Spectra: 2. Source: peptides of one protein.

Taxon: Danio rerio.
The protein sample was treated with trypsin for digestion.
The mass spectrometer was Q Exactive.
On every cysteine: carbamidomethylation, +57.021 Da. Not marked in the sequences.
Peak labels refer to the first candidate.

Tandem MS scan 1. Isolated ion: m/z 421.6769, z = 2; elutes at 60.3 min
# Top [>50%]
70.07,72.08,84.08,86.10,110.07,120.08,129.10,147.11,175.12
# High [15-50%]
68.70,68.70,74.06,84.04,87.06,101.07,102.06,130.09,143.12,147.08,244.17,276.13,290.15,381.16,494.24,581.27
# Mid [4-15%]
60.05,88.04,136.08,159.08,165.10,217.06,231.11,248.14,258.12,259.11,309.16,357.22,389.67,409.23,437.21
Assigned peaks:
120.08: imm. F
175.12: y1
494.24: y4
581.27: y5
87.06: imm. N
290.15: y2
437.21: y3
389.67: prec-CH4SO²⁺
60.05: imm. S
88.04: imm. D
What it could be:
- M(ox)NSGFDR 0.99

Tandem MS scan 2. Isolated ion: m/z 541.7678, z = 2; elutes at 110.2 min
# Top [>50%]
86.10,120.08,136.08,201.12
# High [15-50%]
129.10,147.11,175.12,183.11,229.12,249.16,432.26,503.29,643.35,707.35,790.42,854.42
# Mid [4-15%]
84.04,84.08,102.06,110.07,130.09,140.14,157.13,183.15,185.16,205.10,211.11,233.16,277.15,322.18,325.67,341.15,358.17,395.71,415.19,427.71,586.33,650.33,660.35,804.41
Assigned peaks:
120.08: imm. F
201.12: a2
503.29: y5
790.42: y8-CH4SO
643.35: y7-CH4SO
707.35: y7
432.26: y4
854.42: y8
175.12: y1
229.12: b2
102.06: a1
415.19: b4-H2O
650.33: y6
395.71: y8-CH4SO²⁺
358.17: b3-H2O
211.11: b2-H2O
586.33: y6-CH4SO
84.04: imm. E-H2O
205.10: internal FG
325.67: y6²⁺
427.71: y8²⁺
What it could be:
- EVFGM(ox)AGTVR 0.99

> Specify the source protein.
Myelin expression factor 2 (myef2, Q32PS6).

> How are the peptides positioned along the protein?
EVFGMAGTVR (230-239), MNSGFDR (443-449).

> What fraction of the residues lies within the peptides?
The peptides cover 17 of the 557 residues, i.e. 3%.